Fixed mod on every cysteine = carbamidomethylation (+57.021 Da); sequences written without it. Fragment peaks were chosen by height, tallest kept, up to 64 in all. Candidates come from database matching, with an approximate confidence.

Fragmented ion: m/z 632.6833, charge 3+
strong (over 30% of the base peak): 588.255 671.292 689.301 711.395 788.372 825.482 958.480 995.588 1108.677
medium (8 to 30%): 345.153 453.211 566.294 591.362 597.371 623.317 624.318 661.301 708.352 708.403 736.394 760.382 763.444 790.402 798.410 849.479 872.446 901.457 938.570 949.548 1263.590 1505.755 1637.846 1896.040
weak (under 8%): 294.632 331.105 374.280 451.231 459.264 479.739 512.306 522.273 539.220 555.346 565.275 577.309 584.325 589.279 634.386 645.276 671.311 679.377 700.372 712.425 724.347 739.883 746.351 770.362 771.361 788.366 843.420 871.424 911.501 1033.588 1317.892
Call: RGVCDTVLGLLDSHLIK
Estimated probability: 99%
Alternatives: n/a
Modifications: only the fixed ones; Chemical formula: C82H142N24O25S; Mass error: -0.9 ppm; Intensity explained: 58%; Bonds covered: 7 of 16; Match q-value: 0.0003; Organism: Mus musculus; Observed mass: 1895.028 Da; Residues the ladder does not order: R1-D5, L11-D12, S13-K17
Marked peaks: 689.30 (b6) | 788.37 (b7) | 995.59 (y9) | 825.48 (y7) | 958.48 (b9) | 671.29 (b6-H2O) | 588.26 (b5) | 1108.68 (y10) | 938.57 (y8) | 1896.04 (precursor) | 597.37 (y5) | 901.46 (b8) | 345.15 (b6++) | 453.21 (internal-LDSH) | 1505.76 (b14-H2O) | 479.74 (b9++) | 451.23 (b8++) | 771.36 (b7-H2O isotope) | 770.36 (b7-H2O) | 294.63 (b5++)

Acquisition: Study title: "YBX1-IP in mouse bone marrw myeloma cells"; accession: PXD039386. The specimen is from Mus musculus. Sample conditions: material: bone marrow myeloma cells; treatment: immunoprecipitation with anti-YBX1 antibody; extract: YBX1 immunoprecipitate, in-gel trypsin digest. Peptides were produced with trypsin as the protease. Peptides were fragmented with CID and the spectra were recorded on Q Exactive HF.